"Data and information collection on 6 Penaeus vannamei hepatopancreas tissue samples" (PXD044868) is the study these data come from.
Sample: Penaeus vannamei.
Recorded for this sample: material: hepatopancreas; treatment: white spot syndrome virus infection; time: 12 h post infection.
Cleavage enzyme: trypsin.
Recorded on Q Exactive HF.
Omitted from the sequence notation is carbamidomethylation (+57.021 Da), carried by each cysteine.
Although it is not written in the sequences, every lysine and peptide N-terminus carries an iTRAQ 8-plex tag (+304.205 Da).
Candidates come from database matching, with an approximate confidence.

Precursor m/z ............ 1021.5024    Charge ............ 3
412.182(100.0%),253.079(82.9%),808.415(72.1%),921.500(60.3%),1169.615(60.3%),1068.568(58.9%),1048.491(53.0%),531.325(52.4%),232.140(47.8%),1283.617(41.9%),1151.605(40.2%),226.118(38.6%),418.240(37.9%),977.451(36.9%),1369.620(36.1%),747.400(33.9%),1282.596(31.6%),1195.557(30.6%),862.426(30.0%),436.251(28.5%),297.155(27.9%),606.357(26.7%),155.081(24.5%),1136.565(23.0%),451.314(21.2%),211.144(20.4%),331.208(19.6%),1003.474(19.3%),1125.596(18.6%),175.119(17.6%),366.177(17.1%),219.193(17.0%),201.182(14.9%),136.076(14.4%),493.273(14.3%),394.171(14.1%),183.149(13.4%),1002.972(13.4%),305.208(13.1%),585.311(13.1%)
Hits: {"MGISDLFTPGAADLSSFADDTDLSVGR": "99%"}
Molecular formula: C125[13C]7H208N33[15N]O47S
Monoisotopic mass: 3061.4857 Da
Share of listed intensity explained: 73%
Bond coverage: 19 of 26
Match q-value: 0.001
From protein: Putative serine proteinase inhibitor (C7M84_024019, A0A423U2A4)
Order not shown by the fragments: S4-D5, P9-L14, T21-D22
Fragment matches:
ion	m/z
y1	175.119
y2	232.140
y3	331.208
y4	418.240
y5	531.325
y7	747.400
y8	862.426
y9	977.451
y10	1048.491
y11	1195.557
y12	1282.596
y13	1369.620
b1	436.251
b2	493.273
b3	606.357
b5	808.415
b6	921.500
b7	1068.568
b8	1169.615
b8-H2O	1151.605
int PG	155.081
int PGA	226.118
int PGAA	297.155
int PGAAD	412.182